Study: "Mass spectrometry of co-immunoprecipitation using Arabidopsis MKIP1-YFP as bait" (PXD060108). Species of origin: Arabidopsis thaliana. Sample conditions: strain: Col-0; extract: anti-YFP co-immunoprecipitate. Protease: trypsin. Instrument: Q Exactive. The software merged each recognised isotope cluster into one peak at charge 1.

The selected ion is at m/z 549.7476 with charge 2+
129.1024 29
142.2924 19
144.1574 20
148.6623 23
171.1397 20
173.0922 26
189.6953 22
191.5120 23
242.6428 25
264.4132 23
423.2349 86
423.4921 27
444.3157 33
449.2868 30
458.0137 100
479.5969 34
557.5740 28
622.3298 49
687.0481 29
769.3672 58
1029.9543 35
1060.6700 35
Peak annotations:
y3: 423.23
y6: 769.37
y5: 622.33
a2: 173.09
Best candidate: AEEM[Oxidation]AQTFR (good)
Mods: oxidation on M4; Molecular formula: C45H71N13O17S; Matched intensity: 28%; Observed mass: 1097.481 Da